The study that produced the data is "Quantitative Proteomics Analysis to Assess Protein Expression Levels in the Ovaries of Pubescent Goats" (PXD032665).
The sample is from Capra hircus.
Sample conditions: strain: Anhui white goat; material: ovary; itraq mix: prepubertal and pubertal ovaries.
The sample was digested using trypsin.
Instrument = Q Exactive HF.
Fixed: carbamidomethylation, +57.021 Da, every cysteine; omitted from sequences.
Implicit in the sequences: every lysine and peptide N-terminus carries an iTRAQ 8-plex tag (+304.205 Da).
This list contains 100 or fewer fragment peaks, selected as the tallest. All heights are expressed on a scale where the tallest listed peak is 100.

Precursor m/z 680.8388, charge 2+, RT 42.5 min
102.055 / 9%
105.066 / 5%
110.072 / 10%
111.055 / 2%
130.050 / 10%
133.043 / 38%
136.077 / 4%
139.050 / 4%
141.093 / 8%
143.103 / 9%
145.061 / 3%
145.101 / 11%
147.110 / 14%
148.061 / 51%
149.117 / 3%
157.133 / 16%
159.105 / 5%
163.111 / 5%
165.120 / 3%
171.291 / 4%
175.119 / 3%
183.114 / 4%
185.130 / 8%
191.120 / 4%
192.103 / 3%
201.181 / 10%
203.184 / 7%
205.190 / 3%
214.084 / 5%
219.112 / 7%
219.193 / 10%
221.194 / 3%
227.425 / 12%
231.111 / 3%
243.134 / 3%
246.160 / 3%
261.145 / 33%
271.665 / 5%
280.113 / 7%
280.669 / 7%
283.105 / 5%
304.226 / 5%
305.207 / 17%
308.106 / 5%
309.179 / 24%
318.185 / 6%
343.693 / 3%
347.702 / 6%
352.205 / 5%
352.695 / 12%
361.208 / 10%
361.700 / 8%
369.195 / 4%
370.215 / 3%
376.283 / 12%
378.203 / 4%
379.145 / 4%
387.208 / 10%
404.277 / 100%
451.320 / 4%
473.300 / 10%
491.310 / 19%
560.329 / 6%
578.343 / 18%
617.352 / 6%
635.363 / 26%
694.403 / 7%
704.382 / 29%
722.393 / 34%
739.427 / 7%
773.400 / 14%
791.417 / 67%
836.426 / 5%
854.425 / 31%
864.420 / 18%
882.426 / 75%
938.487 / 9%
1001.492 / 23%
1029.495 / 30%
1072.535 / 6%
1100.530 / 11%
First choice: VSSGSCFALE
Estimated confidence: 0.99
Could also be: -
PTMs: only the fixed ones
Chemical formula: C51[13C]7H93N14[15N]O20S
Matched intensity: 62%
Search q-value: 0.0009
Precursor neutral mass: 1359.663 Da
Order taken from the database: none
Peaks accounted for:
mz,ion
148.061,y1
261.145,y2
404.277,b1
491.310,b2
578.343,b3
635.363,b4
722.393,b5
882.426,b6
1029.495,b7
1100.530,b8
130.050,y1-H2O
243.134,y2-H2O
473.300,b2-H2O
560.329,b3-H2O
617.352,b4-H2O
704.382,b5-H2O
864.420,b6-H2O
376.283,a1
694.403,a5
854.425,a6
1001.492,a7
1072.535,a8
145.061,int(SG)
157.133,int(AL-CO)
185.130,int(AL)
219.112,int(FA)
280.113,int(CF-CO)
308.106,int(CF)
379.145,int(CFA)
102.055,imm E
133.043,imm C(cam)